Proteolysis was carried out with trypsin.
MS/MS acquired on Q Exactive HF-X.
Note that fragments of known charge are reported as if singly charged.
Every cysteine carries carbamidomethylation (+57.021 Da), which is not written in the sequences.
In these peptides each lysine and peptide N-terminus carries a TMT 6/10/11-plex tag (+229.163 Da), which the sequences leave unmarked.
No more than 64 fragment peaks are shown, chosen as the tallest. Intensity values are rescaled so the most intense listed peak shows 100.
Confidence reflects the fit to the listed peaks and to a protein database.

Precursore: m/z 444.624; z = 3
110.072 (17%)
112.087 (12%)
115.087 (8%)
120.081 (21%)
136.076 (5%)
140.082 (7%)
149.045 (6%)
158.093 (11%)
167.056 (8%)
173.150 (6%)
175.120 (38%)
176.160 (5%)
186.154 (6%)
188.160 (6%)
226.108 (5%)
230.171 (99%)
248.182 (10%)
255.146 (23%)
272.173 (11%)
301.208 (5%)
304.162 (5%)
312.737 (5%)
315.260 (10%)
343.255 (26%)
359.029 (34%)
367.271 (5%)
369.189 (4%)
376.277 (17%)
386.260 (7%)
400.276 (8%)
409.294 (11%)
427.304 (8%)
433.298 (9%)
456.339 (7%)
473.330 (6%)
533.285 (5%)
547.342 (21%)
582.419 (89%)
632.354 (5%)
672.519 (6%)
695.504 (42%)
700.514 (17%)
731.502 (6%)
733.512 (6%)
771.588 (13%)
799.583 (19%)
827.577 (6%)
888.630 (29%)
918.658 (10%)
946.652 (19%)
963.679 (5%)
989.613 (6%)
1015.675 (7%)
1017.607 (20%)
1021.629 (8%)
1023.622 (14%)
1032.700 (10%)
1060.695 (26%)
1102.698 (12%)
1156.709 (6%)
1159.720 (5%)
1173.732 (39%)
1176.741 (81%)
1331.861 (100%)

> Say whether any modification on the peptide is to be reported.
No modifications to list.

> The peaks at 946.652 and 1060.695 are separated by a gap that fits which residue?
The distance between the peaks is 114.043, which fits the residue mass of asparagine (N), 114.043.

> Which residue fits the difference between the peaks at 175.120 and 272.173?
Gap of 97.053 observed, consistent with residue mass 97.053 for proline (P).

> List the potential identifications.
LKVFNPR - 99%

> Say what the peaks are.
p at 1331.86, tag ion at 230.17, y1 at 175.12, b5 at 1060.70, b1 at 343.26, y2-NH3 at 255.15, immonium F at 120.08, b3 at 799.58, b4 at 946.65, b2 at 700.51, a3 at 771.59, immonium R-NH3 at 112.09, y1-NH3 at 158.09, y2 at 272.17, a1 at 315.26, a5 at 1032.70, a4 at 918.66, y6 at 989.61, a2 at 672.52, y5 at 632.35, y4 at 533.29, y3-NH3 at 369.19

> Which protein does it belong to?
Ceruloplasmin (CP, P00450), residues 905 to 911 (shared; other genes: 1).

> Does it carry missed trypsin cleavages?
Yes: after K2 (1 in all).

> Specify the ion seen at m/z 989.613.
m/z 989.613 = y6; the last 6 residues (KVFNPR), charge 1+.

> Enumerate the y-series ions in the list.
y1, y2, y4, y5 and y6.